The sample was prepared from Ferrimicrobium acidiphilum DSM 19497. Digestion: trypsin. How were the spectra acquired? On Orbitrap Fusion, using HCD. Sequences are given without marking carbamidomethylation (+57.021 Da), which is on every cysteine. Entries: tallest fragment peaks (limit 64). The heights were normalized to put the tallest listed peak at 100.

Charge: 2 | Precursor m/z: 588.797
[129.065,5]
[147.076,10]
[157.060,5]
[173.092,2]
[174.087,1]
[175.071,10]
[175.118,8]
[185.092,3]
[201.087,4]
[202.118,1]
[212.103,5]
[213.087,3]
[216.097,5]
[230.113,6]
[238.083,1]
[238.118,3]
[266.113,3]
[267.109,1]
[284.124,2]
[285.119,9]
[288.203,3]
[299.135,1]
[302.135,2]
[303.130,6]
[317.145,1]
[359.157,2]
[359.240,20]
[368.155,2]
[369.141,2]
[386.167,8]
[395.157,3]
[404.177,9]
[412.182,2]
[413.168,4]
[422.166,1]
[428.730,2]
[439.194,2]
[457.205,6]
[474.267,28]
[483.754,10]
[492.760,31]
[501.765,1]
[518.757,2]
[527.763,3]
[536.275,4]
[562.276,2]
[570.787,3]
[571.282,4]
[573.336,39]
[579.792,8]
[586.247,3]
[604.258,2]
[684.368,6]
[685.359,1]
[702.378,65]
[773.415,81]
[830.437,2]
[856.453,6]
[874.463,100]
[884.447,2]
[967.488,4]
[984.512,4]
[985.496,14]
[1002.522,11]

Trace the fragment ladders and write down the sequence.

For precursor m/z 588.797 and charge 2+: neutral mass 1175.579 Da.

Series: y; read from: C-terminus; start: water plus a proton (19.018):
y1 175.118: +156.100 = R
y2 288.203: +113.085 = L/I
y3 359.240: +71.037 = A
y4 474.267: +115.027 = D
y5 573.336: +99.069 = V
y6 702.378: +129.042 = E
y7 773.415: +71.037 = A
y8 874.463: +101.048 = T
y9 1002.522: +128.059 = Q
Mass difference, last y ion to MH+: 174.06 = perhaps S + S

For the b series, read from the N-terminus and start from a proton (1.007):
b2 175.071: +174.064 = perhaps S + S
b3 303.130: +128.059 = Q
b4 404.177: +101.047 = T
b6 604.258: +200.081 = perhaps A + E (order unknown)

Combined: <gap 174.064>QTAEVDALR. These steps give only the mass of each gap. L = Leu or Ile.

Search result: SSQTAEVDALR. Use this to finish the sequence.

174.064 Da is SS, whose residues add up to 174.064.
Whole peptide: calculated 1175.578 Da, measured 1175.579.

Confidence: firm
What each peak is: 175.118 [y1 +R] | 288.203 [y2 +L] | 359.240 [y3 +A] | 474.267 [y4 +D] | 573.336 [y5 +V] | 702.378 [y6 +E] | 773.415 [y7 +A] | 874.463 [y8 +T] | 1002.522 [y9 +Q] | 501.765 [y9++] | 175.071 [b2 +SS] | 303.130 [b3 +Q] | 404.177 [b4 +T] | 604.258 [b6 +AE] | 684.368 [y6-H2O] | 856.453 [y8-H2O] | 428.730 [y8-H2O++] | 984.512 [y9-H2O] | 985.496 [y9-NH3] | 492.760 [y9-H2O++] | 536.275 [y10-H2O++] | 157.060 [b2-H2O] | 285.119 [b3-H2O] | 386.167 [b4-H2O] | 457.205 [b5-H2O] | 586.247 [b6-H2O] | 147.076 [a2] | 579.792 [p-H2O++] | 173.092 [internal TA] | 201.087 [internal AE] | 202.118 [internal QT-CO] | 212.103 [internal QT-H2O] | 216.097 [internal SQ] | 230.113 [internal QT] | 284.124 [internal TAE-H2O] | 299.135 [internal SQT-H2O] | 302.135 [internal TAE] | 317.145 [internal SQT]